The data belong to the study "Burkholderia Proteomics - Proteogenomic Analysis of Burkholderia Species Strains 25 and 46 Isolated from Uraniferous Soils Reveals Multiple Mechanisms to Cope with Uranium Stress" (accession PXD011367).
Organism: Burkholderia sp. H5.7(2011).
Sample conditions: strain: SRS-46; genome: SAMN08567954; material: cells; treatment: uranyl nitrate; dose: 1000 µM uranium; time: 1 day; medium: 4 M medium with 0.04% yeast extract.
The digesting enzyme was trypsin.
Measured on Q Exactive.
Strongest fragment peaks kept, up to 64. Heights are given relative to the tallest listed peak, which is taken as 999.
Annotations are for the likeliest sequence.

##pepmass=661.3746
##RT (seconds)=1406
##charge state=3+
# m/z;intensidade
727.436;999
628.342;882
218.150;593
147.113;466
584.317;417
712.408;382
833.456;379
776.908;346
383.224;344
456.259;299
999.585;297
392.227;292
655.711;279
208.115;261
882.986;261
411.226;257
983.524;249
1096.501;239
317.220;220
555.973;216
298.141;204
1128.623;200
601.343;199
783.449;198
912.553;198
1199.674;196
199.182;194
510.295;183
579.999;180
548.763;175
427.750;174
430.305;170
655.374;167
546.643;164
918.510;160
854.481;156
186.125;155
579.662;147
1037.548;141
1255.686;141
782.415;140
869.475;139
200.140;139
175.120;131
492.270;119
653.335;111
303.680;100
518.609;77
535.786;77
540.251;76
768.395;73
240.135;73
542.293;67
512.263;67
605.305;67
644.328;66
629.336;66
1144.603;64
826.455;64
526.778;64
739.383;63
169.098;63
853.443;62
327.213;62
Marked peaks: 147.113 (y1), 169.098 (internal PA), 186.125 (internal GK), 200.140 (y2-H2O), 218.150 (y2), 298.141 (internal PAE), 317.220 (y3), 327.213 (b3), 383.224 (b7-H2O^2+), 392.227 (b7^2+), 411.226 (internal PAEI), 427.750 (b8^2+), 430.305 (y4), 456.259 (b4), 492.270 (b9^2+), 510.295 (internal PAEIV), 526.778 (b10-H2O^2+), 535.786 (b10^2+), 584.317 (b5), 628.342 (b12^2+), 655.374 (parent-H2O^3+), 655.711 (parent-H2O^3+ iso1), 712.408 (b6), 727.436 (y7), 768.395 (b15-NH3^2+), 776.908 (b15^2+), 783.449 (b7), 833.456 (b16^2+), 854.481 (b8), 882.986 (b17^2+), 912.553 (y9), 918.510 (b18^2+), 983.524 (b9), 999.585 (y10), 1128.623 (y11), 1199.674 (y12), 1255.686 (b12)
Possible identities: {"RVAEQKAAESGKPAEIVAK": "99%"}
Mods: none
Chemical formula: C85H148N26O28
Monoisotopic mass: 1981.0956 Da
Precursor mass error: +3.2 ppm
Share of listed intensity explained: 75%
Backbone bonds with an ion: 13 of 18